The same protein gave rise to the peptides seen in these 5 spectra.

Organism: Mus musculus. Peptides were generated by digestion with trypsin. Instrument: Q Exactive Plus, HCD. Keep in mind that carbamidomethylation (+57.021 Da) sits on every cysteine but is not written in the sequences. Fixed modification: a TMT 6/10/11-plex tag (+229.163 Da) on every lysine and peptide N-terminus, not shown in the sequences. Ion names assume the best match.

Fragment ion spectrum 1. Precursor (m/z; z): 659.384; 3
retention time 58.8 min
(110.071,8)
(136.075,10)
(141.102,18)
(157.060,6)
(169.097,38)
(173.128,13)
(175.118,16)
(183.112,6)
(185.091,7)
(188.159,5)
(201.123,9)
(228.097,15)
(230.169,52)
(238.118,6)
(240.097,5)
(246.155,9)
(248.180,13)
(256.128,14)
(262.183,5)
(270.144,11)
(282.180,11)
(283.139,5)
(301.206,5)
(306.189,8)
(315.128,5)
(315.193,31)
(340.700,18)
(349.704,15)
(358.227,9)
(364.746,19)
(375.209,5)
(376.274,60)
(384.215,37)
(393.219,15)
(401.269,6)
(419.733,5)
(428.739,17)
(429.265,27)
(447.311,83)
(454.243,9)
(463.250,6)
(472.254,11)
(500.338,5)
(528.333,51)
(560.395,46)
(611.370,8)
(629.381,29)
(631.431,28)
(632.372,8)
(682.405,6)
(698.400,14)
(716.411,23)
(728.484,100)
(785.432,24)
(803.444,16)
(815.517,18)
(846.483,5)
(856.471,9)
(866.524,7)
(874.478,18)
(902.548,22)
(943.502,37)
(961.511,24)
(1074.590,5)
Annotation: [(376.27, "y1"), (447.31, "y2"), (560.40, "y3"), (631.43, "y4"), (728.48, "y5"), (364.75, "y5++"), (815.52, "y6"), (902.55, "y7"), (301.21, "b1"), (358.23, "b2"), (429.27, "b3"), (528.33, "b4"), (629.38, "b5"), (716.41, "b6"), (803.44, "b7"), (874.48, "b8"), (961.51, "b9"), (1074.59, "b10"), (611.37, "b5-H2O"), (698.40, "b6-H2O"), (785.43, "b7-H2O"), (856.47, "b8-H2O"), (943.50, "b9-H2O"), (401.27, "a3"), (500.34, "a4"), (846.48, "a8"), (141.10, "int. PA-CO"), (169.10, "int. PA"), (173.13, "int. VT-CO"), (183.11, "int. VT-H2O"), (185.09, "int. SP"), (201.12, "int. VT"), (238.12, "int. SPA-H2O"), (256.13, "int. SPA"), (282.18, "int. PAL"), (230.17, "intact tag")]
Putative peptide: AGAVTSSASLSSPALAK, secure

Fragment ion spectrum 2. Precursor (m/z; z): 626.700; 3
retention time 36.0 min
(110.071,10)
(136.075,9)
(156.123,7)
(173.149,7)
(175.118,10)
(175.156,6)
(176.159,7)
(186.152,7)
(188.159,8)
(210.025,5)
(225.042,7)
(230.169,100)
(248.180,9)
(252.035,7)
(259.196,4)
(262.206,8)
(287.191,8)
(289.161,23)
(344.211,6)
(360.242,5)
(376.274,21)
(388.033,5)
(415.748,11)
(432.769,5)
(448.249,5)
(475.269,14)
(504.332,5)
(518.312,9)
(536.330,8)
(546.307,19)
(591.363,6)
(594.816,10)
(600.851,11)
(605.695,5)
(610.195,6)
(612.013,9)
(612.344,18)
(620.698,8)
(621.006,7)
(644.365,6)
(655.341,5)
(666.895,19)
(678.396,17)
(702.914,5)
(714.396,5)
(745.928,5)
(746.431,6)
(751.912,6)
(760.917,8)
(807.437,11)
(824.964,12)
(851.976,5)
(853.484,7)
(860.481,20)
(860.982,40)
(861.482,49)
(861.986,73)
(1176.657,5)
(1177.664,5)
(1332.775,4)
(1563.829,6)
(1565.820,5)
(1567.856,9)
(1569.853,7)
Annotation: [(376.27, "y1"), (504.33, "y2"), (591.36, "y3"), (678.40, "y4"), (807.44, "y5"), (1332.78, "y8"), (666.90, "y8++"), (745.93, "y10++"), (287.19, "b1"), (475.27, "b3"), (546.31, "b4"), (714.40, "b6"), (536.33, "b7++"), (600.85, "b8++"), (644.37, "b9++"), (751.91, "b11++"), (259.20, "a1"), (360.24, "a2"), (518.31, "a4"), (620.70, "precursor-H2O+++"), (230.17, "intact tag"), (746.43, "y10++ isotope")]
Putative peptide: GTSAPAKESSQK, secure

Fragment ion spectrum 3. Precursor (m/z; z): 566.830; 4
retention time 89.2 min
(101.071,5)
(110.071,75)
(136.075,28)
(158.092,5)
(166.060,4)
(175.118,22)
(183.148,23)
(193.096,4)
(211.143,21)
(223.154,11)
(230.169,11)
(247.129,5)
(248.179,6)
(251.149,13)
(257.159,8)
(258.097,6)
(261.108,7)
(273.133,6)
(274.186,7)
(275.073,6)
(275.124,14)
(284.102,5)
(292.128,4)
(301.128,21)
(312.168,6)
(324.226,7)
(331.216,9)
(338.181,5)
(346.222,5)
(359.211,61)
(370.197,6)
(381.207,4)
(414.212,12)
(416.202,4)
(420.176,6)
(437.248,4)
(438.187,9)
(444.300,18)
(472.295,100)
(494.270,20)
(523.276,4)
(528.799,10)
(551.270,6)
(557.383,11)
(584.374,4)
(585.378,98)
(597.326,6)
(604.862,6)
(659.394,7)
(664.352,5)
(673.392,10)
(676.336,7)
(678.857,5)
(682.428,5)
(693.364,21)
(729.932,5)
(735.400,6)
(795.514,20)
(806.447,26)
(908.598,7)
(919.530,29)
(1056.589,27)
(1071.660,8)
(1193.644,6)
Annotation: [(175.12, "y1"), (274.19, "y2"), (437.25, "y3"), (494.27, "y4"), (693.36, "y6"), (806.45, "y7"), (919.53, "y8"), (1056.59, "y9"), (528.80, "y9++"), (1193.64, "y10"), (597.33, "y10++"), (678.86, "y11++"), (735.40, "y12++"), (359.21, "b1"), (472.30, "b2"), (585.38, "b3"), (682.43, "b4"), (795.51, "b5"), (908.60, "b6"), (1071.66, "b7"), (604.86, "b8++"), (673.39, "b9++"), (729.93, "b10++"), (158.09, "y1-NH3"), (257.16, "y2-NH3"), (676.34, "y6-NH3"), (331.22, "a1"), (444.30, "a2"), (557.38, "a3"), (183.15, "int. LP-CO"), (211.14, "int. LP"), (223.15, "int. HL-CO"), (247.13, "int. HH-CO"), (251.15, "int. HL"), (273.13, "int. YH-CO"), (275.12, "int. HH"), (292.13, "int. AGY"), (301.13, "int. YH"), (324.23, "int. LLP"), (414.21, "int. IYH"), (438.19, "int. YHH"), (551.27, "int. IYHH"), (101.07, "Imm-Q"), (110.07, "Imm-H"), (136.08, "Imm-Y"), (230.17, "intact tag")]
Putative peptide: ELLPLIYHHLLQAGYVR, secure

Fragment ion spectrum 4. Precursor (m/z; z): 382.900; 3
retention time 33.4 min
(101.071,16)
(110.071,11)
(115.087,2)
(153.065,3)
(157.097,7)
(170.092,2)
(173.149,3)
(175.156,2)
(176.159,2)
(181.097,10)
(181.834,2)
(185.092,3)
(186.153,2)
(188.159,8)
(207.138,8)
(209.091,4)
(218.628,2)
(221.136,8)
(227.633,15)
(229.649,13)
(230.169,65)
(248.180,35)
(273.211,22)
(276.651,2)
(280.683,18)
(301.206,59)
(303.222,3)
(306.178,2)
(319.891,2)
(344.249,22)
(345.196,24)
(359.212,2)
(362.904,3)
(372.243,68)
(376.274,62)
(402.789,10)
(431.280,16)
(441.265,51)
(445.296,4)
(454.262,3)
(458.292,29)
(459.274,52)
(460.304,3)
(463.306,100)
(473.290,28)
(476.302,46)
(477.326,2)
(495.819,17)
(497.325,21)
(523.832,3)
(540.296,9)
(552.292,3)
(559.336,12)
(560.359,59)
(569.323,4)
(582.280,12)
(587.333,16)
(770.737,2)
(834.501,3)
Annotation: [(376.27, "y1"), (463.31, "y2"), (560.36, "y3"), (280.68, "y3++"), (301.21, "b1"), (372.24, "b2"), (459.27, "b3"), (587.33, "b4"), (445.30, "y2-H2O"), (441.27, "b3-H2O"), (569.32, "b4-H2O"), (273.21, "a1"), (344.25, "a2"), (431.28, "a3"), (559.34, "a4"), (157.10, "int. PS-CO"), (185.09, "int. PS"), (101.07, "Imm-Q"), (230.17, "intact tag")]
Putative peptide: AASQPSK, secure

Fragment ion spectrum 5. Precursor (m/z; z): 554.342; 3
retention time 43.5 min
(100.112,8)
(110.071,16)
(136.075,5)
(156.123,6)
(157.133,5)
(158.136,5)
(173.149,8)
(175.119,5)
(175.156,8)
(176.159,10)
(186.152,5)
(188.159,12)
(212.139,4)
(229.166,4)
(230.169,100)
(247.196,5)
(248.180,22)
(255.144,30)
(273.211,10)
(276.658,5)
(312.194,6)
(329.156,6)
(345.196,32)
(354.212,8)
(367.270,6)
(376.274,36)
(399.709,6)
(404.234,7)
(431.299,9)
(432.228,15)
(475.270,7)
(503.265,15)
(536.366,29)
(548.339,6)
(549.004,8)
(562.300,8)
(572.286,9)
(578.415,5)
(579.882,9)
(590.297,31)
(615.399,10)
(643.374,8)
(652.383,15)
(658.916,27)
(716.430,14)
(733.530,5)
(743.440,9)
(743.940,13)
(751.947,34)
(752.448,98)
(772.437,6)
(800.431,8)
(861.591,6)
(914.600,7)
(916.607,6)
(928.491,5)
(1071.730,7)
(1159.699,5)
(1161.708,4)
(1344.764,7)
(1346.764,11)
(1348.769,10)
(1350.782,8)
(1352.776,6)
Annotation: [(376.27, "y1"), (733.53, "y2"), (367.27, "y2++"), (861.59, "y3"), (431.30, "y3++"), (1071.73, "y5"), (536.37, "y5++"), (579.88, "y6++"), (615.40, "y7++"), (658.92, "y8++"), (345.20, "b1"), (432.23, "b2"), (503.27, "b3"), (590.30, "b4"), (800.43, "b6"), (928.49, "b7"), (643.37, "b8++"), (572.29, "b4-H2O"), (404.23, "a2"), (475.27, "a3"), (562.30, "a4"), (772.44, "a6"), (548.34, "precursor-H2O+++"), (230.17, "intact tag")]
Putative peptide: DSASPIQKK, secure

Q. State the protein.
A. Treacle protein (Tcof1, O08784).

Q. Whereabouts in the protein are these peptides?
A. ELLPLIYHHLLQAGYVR (9-25), GTSAPAKESSQK (378-389), AGAVTSSASLSSPALAK (582-598), AASQPSK (916-922), DSASPIQKK (1300-1308).

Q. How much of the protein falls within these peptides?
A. Coverage = 62/1320 residues = 5%.